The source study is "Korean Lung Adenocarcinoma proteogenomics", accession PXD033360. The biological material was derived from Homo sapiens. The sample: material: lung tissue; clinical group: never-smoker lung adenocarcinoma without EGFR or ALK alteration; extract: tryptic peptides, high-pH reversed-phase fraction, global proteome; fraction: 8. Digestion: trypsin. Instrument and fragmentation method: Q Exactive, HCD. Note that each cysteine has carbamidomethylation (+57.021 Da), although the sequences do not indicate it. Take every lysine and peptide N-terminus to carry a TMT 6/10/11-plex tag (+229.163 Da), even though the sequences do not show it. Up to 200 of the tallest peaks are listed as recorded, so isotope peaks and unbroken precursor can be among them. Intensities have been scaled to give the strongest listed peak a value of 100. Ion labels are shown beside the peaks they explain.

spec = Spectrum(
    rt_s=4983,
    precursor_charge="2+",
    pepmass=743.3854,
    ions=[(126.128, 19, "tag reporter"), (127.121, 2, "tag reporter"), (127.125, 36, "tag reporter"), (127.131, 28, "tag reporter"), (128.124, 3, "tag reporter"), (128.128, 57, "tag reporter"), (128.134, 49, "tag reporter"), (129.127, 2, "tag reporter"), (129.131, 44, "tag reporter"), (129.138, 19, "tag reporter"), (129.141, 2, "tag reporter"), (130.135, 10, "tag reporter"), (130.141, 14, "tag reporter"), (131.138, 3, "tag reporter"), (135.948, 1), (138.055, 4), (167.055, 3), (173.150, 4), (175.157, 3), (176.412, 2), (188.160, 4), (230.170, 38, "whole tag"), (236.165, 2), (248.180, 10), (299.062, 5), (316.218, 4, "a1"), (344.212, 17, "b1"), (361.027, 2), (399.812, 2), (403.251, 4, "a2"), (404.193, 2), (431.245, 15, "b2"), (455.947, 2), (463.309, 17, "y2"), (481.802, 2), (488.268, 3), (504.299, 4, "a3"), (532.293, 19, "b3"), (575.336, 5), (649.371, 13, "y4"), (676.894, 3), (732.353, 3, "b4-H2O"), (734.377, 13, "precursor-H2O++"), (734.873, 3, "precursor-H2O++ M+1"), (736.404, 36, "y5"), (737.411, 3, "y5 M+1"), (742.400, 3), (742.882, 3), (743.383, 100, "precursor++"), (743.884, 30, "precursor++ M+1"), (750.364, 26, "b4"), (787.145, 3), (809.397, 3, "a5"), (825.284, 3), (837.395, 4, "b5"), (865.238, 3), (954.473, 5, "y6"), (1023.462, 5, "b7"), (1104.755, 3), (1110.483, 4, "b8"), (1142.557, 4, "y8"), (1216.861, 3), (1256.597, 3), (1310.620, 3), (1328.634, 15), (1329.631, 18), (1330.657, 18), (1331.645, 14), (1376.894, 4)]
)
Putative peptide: NSTW[+31.9898]SGESK 0.90
Modified residues: dioxidation on W4
Chemical formula: C57[13C]8H102N14[15N]2O23
Backbone bonds with an ion: 7 of 8
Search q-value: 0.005
From protein: Nucleolin (NCL, P19338)
Species: Homo sapiens
Order not fixed by the main ion series: G6-E7